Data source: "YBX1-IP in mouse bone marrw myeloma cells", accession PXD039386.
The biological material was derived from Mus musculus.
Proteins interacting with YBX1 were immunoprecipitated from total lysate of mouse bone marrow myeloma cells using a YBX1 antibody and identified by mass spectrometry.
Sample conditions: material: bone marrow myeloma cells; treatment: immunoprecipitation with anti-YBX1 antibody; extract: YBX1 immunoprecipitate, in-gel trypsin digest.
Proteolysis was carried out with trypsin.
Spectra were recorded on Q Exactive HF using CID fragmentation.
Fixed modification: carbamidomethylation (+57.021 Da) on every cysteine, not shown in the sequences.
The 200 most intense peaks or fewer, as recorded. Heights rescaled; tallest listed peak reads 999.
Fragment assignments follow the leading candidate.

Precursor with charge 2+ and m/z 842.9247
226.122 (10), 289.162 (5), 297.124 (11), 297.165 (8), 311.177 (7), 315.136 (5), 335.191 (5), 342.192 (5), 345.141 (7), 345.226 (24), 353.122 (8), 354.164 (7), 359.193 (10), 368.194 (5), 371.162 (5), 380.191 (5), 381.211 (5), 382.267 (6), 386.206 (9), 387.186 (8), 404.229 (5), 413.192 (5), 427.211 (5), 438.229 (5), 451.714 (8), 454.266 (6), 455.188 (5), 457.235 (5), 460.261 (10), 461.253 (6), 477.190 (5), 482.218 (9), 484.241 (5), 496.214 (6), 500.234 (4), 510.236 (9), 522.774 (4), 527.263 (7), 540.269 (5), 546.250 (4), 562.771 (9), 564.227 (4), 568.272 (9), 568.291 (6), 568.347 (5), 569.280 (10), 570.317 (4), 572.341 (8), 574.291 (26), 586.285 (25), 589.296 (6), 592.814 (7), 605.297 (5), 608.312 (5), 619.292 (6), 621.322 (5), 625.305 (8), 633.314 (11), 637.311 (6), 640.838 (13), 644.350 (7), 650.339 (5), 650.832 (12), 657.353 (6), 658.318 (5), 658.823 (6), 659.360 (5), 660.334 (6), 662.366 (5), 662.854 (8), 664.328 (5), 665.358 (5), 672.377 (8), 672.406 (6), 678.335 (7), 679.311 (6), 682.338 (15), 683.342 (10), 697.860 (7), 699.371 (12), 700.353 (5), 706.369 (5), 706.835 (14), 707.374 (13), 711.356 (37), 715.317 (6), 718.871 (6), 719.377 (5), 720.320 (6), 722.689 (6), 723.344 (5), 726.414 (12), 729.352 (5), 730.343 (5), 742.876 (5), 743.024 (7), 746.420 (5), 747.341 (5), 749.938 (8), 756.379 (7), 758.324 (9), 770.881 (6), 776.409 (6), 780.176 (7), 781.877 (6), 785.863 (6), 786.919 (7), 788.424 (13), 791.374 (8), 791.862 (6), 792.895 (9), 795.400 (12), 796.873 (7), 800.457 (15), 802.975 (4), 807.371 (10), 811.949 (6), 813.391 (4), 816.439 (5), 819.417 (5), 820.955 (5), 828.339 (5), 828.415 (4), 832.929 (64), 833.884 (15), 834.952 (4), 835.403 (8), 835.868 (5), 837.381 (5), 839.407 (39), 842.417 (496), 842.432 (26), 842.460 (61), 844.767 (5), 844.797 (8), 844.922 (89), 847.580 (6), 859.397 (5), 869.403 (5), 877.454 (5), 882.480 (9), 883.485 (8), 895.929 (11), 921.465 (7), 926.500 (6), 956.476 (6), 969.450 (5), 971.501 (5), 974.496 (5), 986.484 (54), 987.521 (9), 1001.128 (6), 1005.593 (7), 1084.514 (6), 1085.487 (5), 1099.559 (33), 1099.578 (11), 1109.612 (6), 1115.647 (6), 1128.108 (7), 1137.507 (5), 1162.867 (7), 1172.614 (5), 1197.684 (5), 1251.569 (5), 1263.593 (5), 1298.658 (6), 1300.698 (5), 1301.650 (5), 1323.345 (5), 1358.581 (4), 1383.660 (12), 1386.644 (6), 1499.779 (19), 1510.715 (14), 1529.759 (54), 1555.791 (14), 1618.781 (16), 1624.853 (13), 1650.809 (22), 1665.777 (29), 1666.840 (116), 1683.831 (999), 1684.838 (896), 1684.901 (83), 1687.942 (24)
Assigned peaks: 345.226 (y3); 359.193 (a4); 387.186 (b4); 568.272 (b6-H2O); 574.291 (y6); 586.285 (b6); 640.838 (y12-H2O 2+); 682.338 (b7-NH3); 683.342 (b7-NH3 iso1); 697.860 (y13-NH3 2+); 699.371 (b7); 706.369 (y13 2+); 711.356 (y7); 747.341 (b15-NH3 2+); 828.415 (b8-H2O); 839.407 (y8); 956.476 (b9-H2O); 969.450 (y9-NH3); 974.496 (b9); 986.484 (y9); 1099.559 (y10); 1298.658 (y12); 1510.715 (b15); 1555.791 (y15); 1684.838 (prec)
Likeliest peptide: EGSLQALFQHGGDVAR (99%)
Mods: none
Formula: C72H113N23O24
Precursor mass error: +1.2 ppm
Matched intensity: 29%
Cleavages seen: 10 of 15
Precursor neutral mass: 1683.835 Da
Order not shown by the fragments: G2-S3, Q5-A6, G11-D13, V14-A15